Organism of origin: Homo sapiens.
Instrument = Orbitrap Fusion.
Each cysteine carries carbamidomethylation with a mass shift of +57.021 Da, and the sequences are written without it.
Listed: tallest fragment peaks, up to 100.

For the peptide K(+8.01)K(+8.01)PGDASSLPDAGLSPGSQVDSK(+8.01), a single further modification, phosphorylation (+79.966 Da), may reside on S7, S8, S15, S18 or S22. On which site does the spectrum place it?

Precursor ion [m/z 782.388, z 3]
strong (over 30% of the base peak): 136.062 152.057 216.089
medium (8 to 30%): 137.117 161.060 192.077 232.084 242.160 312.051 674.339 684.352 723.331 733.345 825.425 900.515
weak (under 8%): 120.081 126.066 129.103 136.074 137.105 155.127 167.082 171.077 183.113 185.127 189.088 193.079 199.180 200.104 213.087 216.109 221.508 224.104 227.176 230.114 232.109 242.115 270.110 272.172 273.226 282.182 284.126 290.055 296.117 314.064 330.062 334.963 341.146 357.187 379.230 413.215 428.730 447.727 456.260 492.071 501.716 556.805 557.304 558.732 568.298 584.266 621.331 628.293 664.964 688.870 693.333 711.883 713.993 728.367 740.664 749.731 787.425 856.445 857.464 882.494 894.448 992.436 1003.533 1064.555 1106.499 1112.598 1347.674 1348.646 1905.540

Putting the modification on S15 matches y8^2+ at 413.215, y7 at 728.367 and y8 at 825.425; putting it on S18 does not. Judged by b11^2+ at 556.805, y14^2+ at 723.331 and b9 at 900.515, the fit is to S15 and not to S8. Compatible with y2 at 242.160, y8^2+ at 413.215 and y8 at 825.425: S15. Not compatible: S22. With the modification at S15, the peptide reads K(+8.01)K(+8.01)PGDASSLPDAGLS(+79.97)PGSQVDSK(+8.01).

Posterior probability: 0.99
What each peak is:
  155.127 y1
  242.160 y2
  357.187 y3
  456.260 y4
  728.367 y7
  825.425 y8
  413.215 y8^2+
  992.436 y9
  723.331 y14^2+
  273.226 b2
  137.117 b2^2+
  787.425 b8
  900.515 b9
  1112.598 b11
  556.805 b11^2+
  894.448 y9-98
  447.727 y9-98^2+
  1064.555 y11-98
  568.298 y12-98^2+
  1347.674 y14-98
  674.339 y14-98^2+
  882.494 b9-18
  711.883 b15-98^2+
  1003.533 b21-98^2+
  749.731 precursor-98^3+
  224.104 internal-PGS-18
  242.115 internal-PGS
  270.110 internal-PGD
  284.126 internal-PDA
  341.146 internal-PGDA
  584.266 internal-PGSQVD
  557.304 b11^2+ 13C